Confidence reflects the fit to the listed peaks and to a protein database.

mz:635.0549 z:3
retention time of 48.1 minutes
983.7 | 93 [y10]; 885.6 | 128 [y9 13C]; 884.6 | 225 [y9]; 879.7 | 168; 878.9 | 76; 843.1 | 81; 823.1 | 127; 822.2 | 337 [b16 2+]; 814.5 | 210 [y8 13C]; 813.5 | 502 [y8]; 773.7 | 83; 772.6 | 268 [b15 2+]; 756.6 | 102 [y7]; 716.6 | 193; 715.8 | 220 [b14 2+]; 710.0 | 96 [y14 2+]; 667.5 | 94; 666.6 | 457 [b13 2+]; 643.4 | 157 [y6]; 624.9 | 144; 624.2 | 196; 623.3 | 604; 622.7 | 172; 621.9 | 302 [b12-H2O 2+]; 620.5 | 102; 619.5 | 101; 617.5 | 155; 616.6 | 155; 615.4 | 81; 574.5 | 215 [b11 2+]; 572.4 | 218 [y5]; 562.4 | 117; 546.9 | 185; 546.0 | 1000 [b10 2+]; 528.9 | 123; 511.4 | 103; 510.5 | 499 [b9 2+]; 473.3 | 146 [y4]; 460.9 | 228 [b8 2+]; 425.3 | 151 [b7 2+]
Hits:
#1 KLKDHQVAVAGLAVIVNK (99%)
PTMs: none; Chemical formula: C86H151N25O23; Precursor mass error: +0.7 ppm; Source protein: Phosphate-binding protein PstS 1 (pstS1, Q8E5K2); Location: 99-116; Protein's organism: Streptococcus agalactiae; Measured neutral mass: 1902.143 Da

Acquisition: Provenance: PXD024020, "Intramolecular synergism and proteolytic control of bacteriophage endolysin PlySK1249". Species listed for the study: Streptococcus agalactiae FSL S3-026 and Streptococcus dysgalactiae subsp. equisimilis SK1249. The proteins underwent trypsin digestion. Low-resolution MS/MS; allow 0.5 m/z on fragment masses.